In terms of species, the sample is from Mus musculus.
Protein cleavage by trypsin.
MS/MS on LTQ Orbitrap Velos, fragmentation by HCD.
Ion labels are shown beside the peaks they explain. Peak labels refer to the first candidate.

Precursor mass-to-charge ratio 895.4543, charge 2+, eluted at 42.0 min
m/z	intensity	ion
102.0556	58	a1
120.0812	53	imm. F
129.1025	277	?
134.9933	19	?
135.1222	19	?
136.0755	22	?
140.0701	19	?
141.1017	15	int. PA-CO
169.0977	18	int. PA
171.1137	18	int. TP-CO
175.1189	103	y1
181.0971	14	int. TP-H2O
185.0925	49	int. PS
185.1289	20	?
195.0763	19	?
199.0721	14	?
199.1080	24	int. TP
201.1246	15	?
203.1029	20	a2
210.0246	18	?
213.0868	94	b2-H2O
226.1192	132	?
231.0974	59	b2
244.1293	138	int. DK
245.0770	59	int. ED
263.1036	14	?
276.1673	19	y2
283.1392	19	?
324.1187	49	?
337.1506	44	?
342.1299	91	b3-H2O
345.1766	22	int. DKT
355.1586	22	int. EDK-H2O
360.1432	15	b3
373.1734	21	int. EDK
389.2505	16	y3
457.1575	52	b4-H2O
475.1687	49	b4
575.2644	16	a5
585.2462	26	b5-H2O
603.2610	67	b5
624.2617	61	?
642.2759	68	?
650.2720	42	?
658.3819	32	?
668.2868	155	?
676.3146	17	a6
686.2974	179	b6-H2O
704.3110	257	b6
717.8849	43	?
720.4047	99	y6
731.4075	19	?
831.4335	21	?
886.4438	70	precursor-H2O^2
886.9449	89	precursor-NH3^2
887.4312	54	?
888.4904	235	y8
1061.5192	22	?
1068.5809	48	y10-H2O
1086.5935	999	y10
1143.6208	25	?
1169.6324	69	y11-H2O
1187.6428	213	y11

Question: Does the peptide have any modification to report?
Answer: No.

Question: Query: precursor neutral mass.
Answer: 1788.894 Da, which is the difference m/z − 1.00728 multiplied by 2.

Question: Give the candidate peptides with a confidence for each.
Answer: ETEDKTPTPAPSFLTR
Confidence in the match: 99%

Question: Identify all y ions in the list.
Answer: y1, y2, y3, y6, y8, y10 and y11.

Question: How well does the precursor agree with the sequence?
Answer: By calculation the m/z is 895.4520, which means an error of +2.6 ppm.